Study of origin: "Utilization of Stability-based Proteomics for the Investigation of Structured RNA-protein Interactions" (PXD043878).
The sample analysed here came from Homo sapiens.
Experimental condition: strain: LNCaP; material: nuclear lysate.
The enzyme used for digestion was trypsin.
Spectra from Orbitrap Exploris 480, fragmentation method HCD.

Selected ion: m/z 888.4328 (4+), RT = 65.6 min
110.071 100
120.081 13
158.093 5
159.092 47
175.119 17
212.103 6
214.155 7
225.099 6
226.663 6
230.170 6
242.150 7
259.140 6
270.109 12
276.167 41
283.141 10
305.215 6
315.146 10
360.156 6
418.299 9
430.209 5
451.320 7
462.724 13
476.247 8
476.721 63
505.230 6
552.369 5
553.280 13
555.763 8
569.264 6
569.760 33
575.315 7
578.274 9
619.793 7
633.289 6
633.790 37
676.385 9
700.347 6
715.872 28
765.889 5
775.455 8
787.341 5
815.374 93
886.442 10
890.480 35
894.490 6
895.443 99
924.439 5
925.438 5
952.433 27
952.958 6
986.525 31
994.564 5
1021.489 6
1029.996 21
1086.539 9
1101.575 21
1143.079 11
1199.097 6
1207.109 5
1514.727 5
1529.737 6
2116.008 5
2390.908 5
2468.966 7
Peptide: [TMTpro]-C[Methylthio]VFDHWQILPGDPFDNSSRPSQVVAETR
Confidence: 0.99
Other possibilities: -
Mods: a TMTpro tag on the N-terminus and methylthio (MMTS) blocking on C1 | Error: -2.1 ppm | Species: Homo sapiens | Peptide ends: one end was not made by the enzyme | Residues whose order the peaks leave open: C1-V2, P10-G11, P13-D15, N16-R19, P20-V23, A25-E26
Explained peaks:
110.071 100 immonium H
120.081 13 immonium F
158.093 5 y1-NH3
159.092 47 immonium W
175.119 17 y1
212.103 6 ?
214.155 7 internal QI-CO
225.099 6 ?
226.663 6 ?
230.170 6 ?
242.150 7 internal QI
259.140 6 y2-NH3
270.109 12 internal PGD
276.167 41 y2
283.141 10 ?
305.215 6 whole tag
315.146 10 internal WQ
360.156 6 internal DPF
418.299 9 ?
430.209 5 ?
451.320 7 ?
462.724 13 ?
476.247 8 y4
476.721 63 b5(2+)
505.230 6 ?
552.369 5 ?
553.280 13 b2
555.763 8 ?
569.264 6 ?
569.760 33 b6(2+)
575.315 7 y5
578.274 9 ?
619.793 7 ?
633.289 6 ?
633.790 37 b7(2+)
676.385 9 ?
700.347 6 b3
715.872 28 y13(2+)
765.889 5 ?
775.455 8 ?
787.341 5 ?
815.374 93 b4
886.442 10 y16-H2O(2+)
890.480 35 ?
894.490 6 ?
895.443 99 y16(2+)
924.439 5 a5
925.438 5 a5 13C
952.433 27 b5
952.958 6 y17(2+)
986.525 31 y9
994.564 5 ?
1021.489 6 y19-NH3(2+)
1029.996 21 y19(2+)
1086.539 9 y20(2+)
1101.575 21 ?
1143.079 11 y21(2+)
1199.097 6 ?
1207.109 5 y22(2+)
1514.727 5 ?
1529.737 6 b24-NH3(2+)
2116.008 5 ?
2390.908 5 ?
2468.966 7 ?